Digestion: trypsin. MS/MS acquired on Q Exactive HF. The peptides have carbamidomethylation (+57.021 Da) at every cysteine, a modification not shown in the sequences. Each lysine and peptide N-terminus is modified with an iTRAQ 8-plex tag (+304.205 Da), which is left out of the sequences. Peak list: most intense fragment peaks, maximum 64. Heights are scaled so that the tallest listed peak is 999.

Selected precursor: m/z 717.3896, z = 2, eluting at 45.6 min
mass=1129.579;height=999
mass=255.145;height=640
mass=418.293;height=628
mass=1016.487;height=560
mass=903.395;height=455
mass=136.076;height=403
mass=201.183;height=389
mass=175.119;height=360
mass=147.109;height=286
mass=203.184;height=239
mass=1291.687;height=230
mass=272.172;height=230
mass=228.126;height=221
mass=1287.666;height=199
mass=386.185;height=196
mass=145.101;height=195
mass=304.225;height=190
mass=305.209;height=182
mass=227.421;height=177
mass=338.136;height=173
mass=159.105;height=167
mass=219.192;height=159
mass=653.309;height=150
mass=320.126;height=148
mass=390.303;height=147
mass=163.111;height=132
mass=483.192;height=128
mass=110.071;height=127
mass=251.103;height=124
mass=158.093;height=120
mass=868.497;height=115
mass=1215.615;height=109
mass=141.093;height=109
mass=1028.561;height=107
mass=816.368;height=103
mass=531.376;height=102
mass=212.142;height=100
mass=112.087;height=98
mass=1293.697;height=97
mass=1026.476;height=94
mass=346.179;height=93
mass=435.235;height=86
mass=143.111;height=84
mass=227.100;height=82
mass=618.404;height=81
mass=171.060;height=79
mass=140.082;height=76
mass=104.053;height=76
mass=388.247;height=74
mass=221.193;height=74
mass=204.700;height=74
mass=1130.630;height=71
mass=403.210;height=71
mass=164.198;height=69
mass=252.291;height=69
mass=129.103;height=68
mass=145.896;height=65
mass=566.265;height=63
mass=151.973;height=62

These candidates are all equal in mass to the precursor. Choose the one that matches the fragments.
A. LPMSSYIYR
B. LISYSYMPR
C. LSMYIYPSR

B, that is, LISYSYMPR. Matched b and y ions: 3 for A, 12 for B and 3 for C.

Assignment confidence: 0.99
Identified fragments:
104.053: imm M
112.087: imm R-NH3
136.076: imm Y
158.093: y1-NH3+
175.119: y1+
251.103: internal-SY
255.145: y2-NH3+
272.172: y2+
305.209: cleaved tag
386.185: y3-NH3+
390.303: a1+
403.210: y3+
418.293: b1+
531.376: b2+
566.265: y4+
618.404: b3+
653.309: y5+
816.368: y6+
868.497: b5+
903.395: y7+
1016.487: y8+